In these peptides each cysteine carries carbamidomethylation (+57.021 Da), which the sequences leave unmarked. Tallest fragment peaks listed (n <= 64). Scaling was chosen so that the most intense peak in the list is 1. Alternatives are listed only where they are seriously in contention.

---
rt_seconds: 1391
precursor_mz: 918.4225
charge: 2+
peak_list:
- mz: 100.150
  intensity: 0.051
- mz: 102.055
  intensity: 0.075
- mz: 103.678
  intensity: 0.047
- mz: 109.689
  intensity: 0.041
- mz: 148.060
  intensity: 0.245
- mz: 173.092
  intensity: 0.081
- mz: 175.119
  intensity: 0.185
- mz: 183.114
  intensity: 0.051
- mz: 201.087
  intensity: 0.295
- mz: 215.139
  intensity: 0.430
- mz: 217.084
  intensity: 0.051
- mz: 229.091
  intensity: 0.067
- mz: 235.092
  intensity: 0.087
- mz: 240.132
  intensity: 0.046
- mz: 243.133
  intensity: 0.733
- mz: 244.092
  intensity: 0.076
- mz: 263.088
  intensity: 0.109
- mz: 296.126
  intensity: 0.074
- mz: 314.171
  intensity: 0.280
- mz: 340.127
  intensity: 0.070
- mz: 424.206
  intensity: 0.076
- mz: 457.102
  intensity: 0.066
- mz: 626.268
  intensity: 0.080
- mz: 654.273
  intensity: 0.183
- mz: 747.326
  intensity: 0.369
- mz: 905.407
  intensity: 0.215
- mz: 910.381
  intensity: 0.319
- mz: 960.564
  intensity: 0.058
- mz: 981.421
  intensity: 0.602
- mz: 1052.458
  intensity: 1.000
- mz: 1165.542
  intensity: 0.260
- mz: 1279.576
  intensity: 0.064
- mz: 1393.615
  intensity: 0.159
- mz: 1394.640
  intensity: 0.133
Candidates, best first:
* LEAENNLAAYRQEADE (0.99)
Modified residues: none; Chemical formula: C76H118N22O31; Monoisotopic mass: 1834.8333 Da; Precursor error: -1.6 ppm; Explained intensity: 80%; Bond coverage: 11 of 15; Protein match: Glial fibrillary acidic protein (GFAP, P14136); Order not shown by the fragments: L1-E2, R11-A14
Marked peaks: immonium E 102.055 | y1 148.060 | int EA-28 173.092 | int EA 201.087 | a2 215.139 | int NN 229.091 | b2 243.133 | int EN 244.092 | y2 263.088 | b3 314.171 | b6-17 654.273 | y6 747.326 | y7 910.381 | y8 981.421 | y9 1052.458 | y10 1165.542 | y11 1279.576 | y12 1393.615

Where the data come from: Sample source (organism): Homo sapiens. Experimental condition: run type: fraction series; material: post-mortem brain tissue; clinical group: dementia; fraction: ERLIC fraction 16. The method of fragmentation was HCD.